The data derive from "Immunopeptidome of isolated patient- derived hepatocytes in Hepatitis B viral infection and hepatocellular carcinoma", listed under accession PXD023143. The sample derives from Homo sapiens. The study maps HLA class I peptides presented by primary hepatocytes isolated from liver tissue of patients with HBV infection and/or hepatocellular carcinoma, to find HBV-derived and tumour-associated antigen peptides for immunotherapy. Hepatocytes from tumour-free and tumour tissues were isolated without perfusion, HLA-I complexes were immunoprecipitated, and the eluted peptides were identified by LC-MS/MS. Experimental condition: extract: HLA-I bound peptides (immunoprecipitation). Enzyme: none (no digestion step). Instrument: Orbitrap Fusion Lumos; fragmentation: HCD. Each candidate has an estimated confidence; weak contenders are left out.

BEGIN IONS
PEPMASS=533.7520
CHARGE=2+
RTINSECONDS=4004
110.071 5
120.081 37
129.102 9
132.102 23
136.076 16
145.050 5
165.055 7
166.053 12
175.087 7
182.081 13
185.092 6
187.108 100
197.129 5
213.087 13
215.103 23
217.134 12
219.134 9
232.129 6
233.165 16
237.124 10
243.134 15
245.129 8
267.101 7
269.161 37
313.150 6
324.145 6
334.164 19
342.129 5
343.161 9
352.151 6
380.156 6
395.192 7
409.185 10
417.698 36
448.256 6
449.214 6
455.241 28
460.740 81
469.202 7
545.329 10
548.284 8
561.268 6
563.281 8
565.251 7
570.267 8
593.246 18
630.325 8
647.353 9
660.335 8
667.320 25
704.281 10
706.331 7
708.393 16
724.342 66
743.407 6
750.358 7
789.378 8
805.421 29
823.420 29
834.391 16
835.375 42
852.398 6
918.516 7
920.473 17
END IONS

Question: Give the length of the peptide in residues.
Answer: Number of residues: 9.

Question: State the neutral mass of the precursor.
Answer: Evaluating 2 × (m/z − 1.00728) gives 1065.489 Da.

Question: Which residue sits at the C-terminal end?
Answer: L/I = leucine or isoleucine.

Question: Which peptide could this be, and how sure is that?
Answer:
  DVQGPDWHL, confident

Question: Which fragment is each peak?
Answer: 132.10: y1 +L, 269.16: y2 +H, 455.24: y3 +W, 570.27: y4 +D, 667.32: y5 +P, 334.16: y5++, 724.34: y6 +G, 852.40: y7 +Q, 215.10: b2 +DV, 343.16: b3 +Q, 706.33: y6-H2O, 834.39: y7-H2O, 835.38: y7-NH3, 417.70: y7-H2O++, 187.11: a2, 185.09: int(PD-CO), 213.09: int(PD), 324.15: int(WH), 110.07: immonium H

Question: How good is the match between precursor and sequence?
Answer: theoretical_mz=533.7513; error=+1.4 ppm.